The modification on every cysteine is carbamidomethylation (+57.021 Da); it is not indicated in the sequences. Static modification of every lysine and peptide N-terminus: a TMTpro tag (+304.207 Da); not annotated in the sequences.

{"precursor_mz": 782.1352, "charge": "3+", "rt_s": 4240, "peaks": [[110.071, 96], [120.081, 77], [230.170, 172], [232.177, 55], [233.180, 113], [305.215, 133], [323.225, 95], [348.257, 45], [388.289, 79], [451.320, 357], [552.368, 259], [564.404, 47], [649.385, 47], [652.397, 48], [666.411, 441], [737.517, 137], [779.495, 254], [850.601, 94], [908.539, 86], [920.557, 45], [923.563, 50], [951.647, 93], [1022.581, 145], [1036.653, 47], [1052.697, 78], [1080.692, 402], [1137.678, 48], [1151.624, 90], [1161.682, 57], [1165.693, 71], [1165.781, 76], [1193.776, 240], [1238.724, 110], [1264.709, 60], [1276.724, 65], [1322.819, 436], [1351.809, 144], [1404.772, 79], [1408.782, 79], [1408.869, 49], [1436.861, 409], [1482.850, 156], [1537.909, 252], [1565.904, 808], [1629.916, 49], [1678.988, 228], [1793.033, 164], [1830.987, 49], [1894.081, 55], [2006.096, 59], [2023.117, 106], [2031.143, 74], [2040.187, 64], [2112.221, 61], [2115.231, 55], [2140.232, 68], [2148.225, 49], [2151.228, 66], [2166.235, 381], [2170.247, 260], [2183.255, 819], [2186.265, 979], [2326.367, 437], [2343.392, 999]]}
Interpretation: KLTELENELNTK [99%]
Modified residues: only the fixed ones
Formula: C85[13C]21H181N19[15N]6O32
Calculated mass: 2343.3831 Da
Backbone bonds with an ion: 11 of 11
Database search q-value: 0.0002
Neutral mass: 2343.384 Da
Residues the ladder does not order: none
Explained peaks: 451.320: y1, 552.368: y2, 666.411: y3, 779.495: y4, 908.539: y5, 1022.581: y6, 1151.624: y7, 1264.709: y8, 737.517: b1, 850.601: b2, 951.647: b3, 1080.692: b4, 1193.776: b5, 1322.819: b6, 1436.861: b7, 1565.904: b8, 1678.988: b9, 1793.033: b10, 1894.081: b11, 649.385: y3-NH3, 1052.697: a4, 1165.781: a5, 1408.869: a7, 1537.909: a8, 305.215: whole tag

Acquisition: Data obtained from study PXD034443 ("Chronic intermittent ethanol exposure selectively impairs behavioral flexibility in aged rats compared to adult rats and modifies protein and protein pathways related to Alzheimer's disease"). Derived from Rattus norvegicus. Experimental condition: material: hippocampus; time: aged (70 weeks old at start); tmt mix: ethanol gavage and water gavage rats; fraction: 6. Protein digestion was performed with trypsin. Acquired on Q Exactive HF.